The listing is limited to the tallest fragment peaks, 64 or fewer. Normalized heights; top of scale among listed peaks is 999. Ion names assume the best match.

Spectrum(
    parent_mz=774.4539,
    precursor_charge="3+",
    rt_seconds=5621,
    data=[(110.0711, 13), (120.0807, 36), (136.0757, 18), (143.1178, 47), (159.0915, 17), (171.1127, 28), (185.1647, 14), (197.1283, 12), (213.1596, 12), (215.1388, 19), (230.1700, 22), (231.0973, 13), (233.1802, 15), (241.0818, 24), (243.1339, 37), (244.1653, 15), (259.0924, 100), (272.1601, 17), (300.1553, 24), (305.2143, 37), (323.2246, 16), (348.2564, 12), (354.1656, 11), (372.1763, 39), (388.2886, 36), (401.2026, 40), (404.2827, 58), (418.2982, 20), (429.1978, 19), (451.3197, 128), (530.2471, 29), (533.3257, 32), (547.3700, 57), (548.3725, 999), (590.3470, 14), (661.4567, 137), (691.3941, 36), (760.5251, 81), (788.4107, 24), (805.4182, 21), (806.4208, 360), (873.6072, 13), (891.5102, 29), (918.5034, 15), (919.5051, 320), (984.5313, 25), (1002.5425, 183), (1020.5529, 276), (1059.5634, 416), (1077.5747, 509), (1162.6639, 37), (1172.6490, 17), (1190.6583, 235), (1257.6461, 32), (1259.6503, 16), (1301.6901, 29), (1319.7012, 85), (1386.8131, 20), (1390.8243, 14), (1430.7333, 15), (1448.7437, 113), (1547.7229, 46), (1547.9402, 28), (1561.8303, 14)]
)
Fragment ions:
| m/z | ion |
|---|---|
| 143.1178 | int. GI-CO |
| 171.1127 | int. GI |
| 185.1647 | int. IV-CO |
| 197.1283 | int. IT-H2O |
| 213.1596 | int. IV |
| 215.1388 | int. IT |
| 231.0973 | int. EE-CO |
| 241.0818 | int. EE-H2O |
| 243.1339 | int. IE |
| 259.0924 | int. EE |
| 272.1601 | int. ITG |
| 300.1553 | int. GIE |
| 305.2143 | tag ion |
| 354.1656 | int. IEE-H2O |
| 372.1763 | int. IEE |
| 401.2026 | int. TGIE |
| 404.2827 | b1 |
| 429.1978 | int. GIEE |
| 451.3197 | y1 |
| 533.3257 | b2 |
| 548.3725 | y2 |
| 590.3470 | b3 |
| 661.4567 | y3 |
| 691.3941 | b4 |
| 760.5251 | y4 |
| 788.4107 | b5-H2O |
| 806.4208 | b5 |
| 873.6072 | y5 |
| 891.5102 | a6 |
| 919.5051 | b6 |
| 1002.5425 | b7-H2O |
| 1020.5529 | b7 |
| 1059.5634 | b8-H2O |
| 1077.5747 | b8 |
| 1162.6639 | a9 |
| 1172.6490 | b9-H2O |
| 1190.6583 | b9 |
| 1301.6901 | b10-H2O |
| 1319.7012 | b10 |
| 1430.7333 | b11-H2O |
| 1448.7437 | b11 |
| 1561.8303 | b12 |
Proposed peptide: [TMTpro]-VEGTDITGIEEIVIPK[TMTpro]
Confidence in the match: high
Competing matches: none found
Modified residues: a TMTpro tag on the N-terminus and a TMTpro tag on K16 | Molecular formula: C92[13C]14H179N19[15N]4O33 | Mass error: +0.5 ppm | Matched intensity: 90% | Bond coverage: 15 of 15 | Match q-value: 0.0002 | Species: Rattus norvegicus | Measured neutral mass: 2320.340 Da | Residues the ladder does not order: none

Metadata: Sample from Rattus norvegicus. Conditions of this sample: material: hippocampus; time: aged (70 weeks old at start); tmt mix: ethanol gavage and water gavage rats; fraction: 22. Peptides were generated by digestion with trypsin. Data were collected on Q Exactive HF.